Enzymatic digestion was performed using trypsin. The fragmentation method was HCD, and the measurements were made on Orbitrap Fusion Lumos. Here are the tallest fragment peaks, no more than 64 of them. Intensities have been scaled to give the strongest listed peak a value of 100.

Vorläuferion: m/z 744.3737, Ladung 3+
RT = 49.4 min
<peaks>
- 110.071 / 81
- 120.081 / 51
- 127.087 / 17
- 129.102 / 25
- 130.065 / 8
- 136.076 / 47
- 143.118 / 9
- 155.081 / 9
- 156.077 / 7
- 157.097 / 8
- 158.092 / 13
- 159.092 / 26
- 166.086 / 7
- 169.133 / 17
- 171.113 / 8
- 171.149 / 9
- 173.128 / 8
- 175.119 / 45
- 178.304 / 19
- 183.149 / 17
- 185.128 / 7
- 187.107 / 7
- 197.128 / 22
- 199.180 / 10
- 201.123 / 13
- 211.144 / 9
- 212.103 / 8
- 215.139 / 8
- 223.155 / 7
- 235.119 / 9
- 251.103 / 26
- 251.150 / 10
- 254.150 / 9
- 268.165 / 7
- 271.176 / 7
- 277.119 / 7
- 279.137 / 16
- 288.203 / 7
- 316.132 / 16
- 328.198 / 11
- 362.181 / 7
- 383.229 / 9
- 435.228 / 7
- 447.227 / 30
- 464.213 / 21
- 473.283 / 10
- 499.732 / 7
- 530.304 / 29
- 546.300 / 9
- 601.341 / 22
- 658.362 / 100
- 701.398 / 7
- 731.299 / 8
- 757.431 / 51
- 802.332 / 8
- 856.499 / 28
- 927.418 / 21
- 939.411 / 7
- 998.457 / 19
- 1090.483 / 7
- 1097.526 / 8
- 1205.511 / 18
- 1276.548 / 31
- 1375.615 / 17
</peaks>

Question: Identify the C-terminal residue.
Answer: Arginine, written R.

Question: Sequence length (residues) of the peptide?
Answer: It contains 22 residues.

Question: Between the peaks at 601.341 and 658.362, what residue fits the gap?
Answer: Peak-to-peak difference 57.021; matches glycine (G), residue mass 57.021.

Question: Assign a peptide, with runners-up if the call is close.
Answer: DYPVVDHTYDAVVVGAGGAGLR
Confidence: almost certain
Close rivals: none found

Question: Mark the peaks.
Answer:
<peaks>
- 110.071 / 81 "Imm-H"
- 120.081 / 51 "?"
- 127.087 / 17 "?"
- 129.102 / 25 "int. VG-CO"
- 130.065 / 8 "?"
- 136.076 / 47 "Imm-Y"
- 143.118 / 9 "int. AV-CO"
- 155.081 / 9 "?"
- 156.077 / 7 "?"
- 157.097 / 8 "int. VG"
- 158.092 / 13 "y1-NH3"
- 159.092 / 26 "?"
- 166.086 / 7 "?"
- 169.133 / 17 "int. PV-CO"
- 171.113 / 8 "int. AV"
- 171.149 / 9 "?"
- 173.128 / 8 "?"
- 175.119 / 45 "y1"
- 178.304 / 19 "?"
- 183.149 / 17 "?"
- 185.128 / 7 "?"
- 187.107 / 7 "?"
- 197.128 / 22 "int. PV"
- 199.180 / 10 "?"
- 201.123 / 13 "?"
- 211.144 / 9 "?"
- 212.103 / 8 "?"
- 215.139 / 8 "?"
- 223.155 / 7 "?"
- 235.119 / 9 "?"
- 251.103 / 26 "a2"
- 251.150 / 10 "?"
- 254.150 / 9 "?"
- 268.165 / 7 "?"
- 271.176 / 7 "y2-NH3"
- 277.119 / 7 "?"
- 279.137 / 16 "?"
- 288.203 / 7 "y2"
- 316.132 / 16 "?"
- 328.198 / 11 "y3-NH3"
- 362.181 / 7 "?"
- 383.229 / 9 "?"
- 435.228 / 7 "?"
- 447.227 / 30 "?"
- 464.213 / 21 "b8^2+"
- 473.283 / 10 "y5"
- 499.732 / 7 "?"
- 530.304 / 29 "y6"
- 546.300 / 9 "?"
- 601.341 / 22 "y7"
- 658.362 / 100 "y8"
- 701.398 / 7 "?"
- 731.299 / 8 "?"
- 757.431 / 51 "y9"
- 802.332 / 8 "?"
- 856.499 / 28 "y10"
- 927.418 / 21 "b8"
- 939.411 / 7 "?"
- 998.457 / 19 "?"
- 1090.483 / 7 "b9"
- 1097.526 / 8 "?"
- 1205.511 / 18 "b10"
- 1276.548 / 31 "b11"
- 1375.615 / 17 "b12"
</peaks>